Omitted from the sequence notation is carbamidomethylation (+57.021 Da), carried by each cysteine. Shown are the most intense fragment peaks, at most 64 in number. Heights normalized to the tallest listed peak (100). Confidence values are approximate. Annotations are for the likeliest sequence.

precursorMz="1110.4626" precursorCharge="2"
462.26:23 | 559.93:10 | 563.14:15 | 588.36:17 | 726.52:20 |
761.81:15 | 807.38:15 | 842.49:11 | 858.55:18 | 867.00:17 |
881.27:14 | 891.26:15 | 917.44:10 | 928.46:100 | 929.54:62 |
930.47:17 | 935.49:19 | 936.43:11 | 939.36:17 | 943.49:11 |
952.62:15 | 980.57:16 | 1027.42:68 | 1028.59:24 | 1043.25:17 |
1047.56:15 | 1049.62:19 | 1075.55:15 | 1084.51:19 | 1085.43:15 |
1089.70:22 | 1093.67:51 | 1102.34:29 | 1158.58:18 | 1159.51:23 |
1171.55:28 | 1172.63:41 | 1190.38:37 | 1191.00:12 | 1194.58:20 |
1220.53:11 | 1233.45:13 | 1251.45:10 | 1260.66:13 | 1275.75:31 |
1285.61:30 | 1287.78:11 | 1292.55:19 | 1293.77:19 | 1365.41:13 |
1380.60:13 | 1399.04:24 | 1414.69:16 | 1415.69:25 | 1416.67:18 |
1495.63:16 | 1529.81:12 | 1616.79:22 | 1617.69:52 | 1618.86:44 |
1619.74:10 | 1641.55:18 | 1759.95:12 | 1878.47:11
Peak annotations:
462.26  y4
726.52  y6 +YT
928.46  y8 +SD
1027.42  y9 +V
1171.55  y11 +GS
1285.61  y12 +N
1414.69  y13 +E
1529.81  y14 +D
1616.79  y15 +S
935.49  b8
1292.55  b12
917.44  b8-H2O
929.54  y8 13C
936.43  b8 13C
1028.59  y9 13C
Peptide candidates:
  ITEMESDENGSVSDYTEEGK | 0.99
Elemental formula: C89H138N22O42S
Calculated mass: 2218.9060 Da
Precursor error: +2.1 ppm
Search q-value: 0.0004
Neutral mass: 2218.911 Da

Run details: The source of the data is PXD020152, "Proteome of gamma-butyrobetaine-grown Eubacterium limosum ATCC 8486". Sample source (organism): Eubacterium limosum. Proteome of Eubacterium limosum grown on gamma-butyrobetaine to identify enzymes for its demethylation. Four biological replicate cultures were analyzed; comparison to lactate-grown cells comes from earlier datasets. enzyme=trypsin. Recorded on Orbitrap Fusion. MS2 resolution: low (0.5 m/z tolerance).